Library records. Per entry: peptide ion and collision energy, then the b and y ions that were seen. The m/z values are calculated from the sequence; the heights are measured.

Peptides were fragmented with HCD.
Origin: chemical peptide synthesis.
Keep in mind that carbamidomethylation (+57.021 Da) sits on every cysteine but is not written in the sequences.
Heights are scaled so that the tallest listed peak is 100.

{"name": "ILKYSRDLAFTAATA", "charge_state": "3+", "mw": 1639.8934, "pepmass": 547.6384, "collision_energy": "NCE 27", "mzs": [690.388,191.103,725.906,654.869,227.175,604.345,776.430,530.811,1207.683,1060.615,262.140,355.270,438.751], "intensities": [100,89,69,47,21,19,17,7,6,5,3,3,3], "annotation": ["b12^2","y2","b13^2","b11^2","b2","b10^2","b14^2","b9^2","b10","b9","y3","b3","b7^2"]}

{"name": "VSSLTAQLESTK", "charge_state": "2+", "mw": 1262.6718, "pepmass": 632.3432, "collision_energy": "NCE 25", "mzs": [877.463,776.415,1077.579,187.108,705.378,1164.611,990.547,335.193,577.319,464.235,274.140,539.293,387.224,488.271,582.809,687.367,248.160,439.235,495.777,147.113,559.309,800.451,929.494], "intensities": [100,52,47,26,23,23,20,18,14,13,10,9,7,6,6,5,4,4,4,3,3,2,2], "annotation": ["y8","y7","y10","b2","y6","y11","y9","y3","y5","y4","b3","y10^2","b4","b5","y11^2","b7","y2","y8^2","y9^2","y1","b6","b8","b9"]}

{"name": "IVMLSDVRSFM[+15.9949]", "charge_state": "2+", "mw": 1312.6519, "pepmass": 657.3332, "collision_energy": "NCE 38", "mzs": [213.160,655.323,857.382,1101.507,970.466,344.200,166.053,770.350,556.255,313.122,400.154,1200.575], "intensities": [100,40,35,20,19,14,10,10,5,2,2,2], "annotation": ["b2","y5","y7","y9","y8","b3","y1","y6","y4","y2","y3","y10"]}

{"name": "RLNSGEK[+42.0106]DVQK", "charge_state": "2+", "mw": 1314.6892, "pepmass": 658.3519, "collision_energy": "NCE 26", "mzs": [942.464,1041.532,374.240,1169.591,147.113,275.171,657.331,471.736,827.437,521.270,489.267,414.222,384.235,471.267,585.299,845.436,270.192,528.289,1159.595,932.468], "intensities": [100,68,57,46,42,40,31,29,20,14,11,8,6,6,6,4,3,3,3,1], "annotation": ["b8","b9","y3","b10","y1","y2","b6","b8^2","b7","b9^2","y4","b7^2","b3","b4","b10^2","y7","b2","b5","y10","y8"]}

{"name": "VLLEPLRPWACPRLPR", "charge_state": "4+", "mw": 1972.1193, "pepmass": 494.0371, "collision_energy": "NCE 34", "mzs": [587.663,625.358,506.954,549.968,213.160,576.808,759.927,175.119], "intensities": [100,34,31,15,7,7,3,1], "annotation": ["y14^3","y15^3","y12^3","y13^3","b2","y9^2","y12^2","y1"]}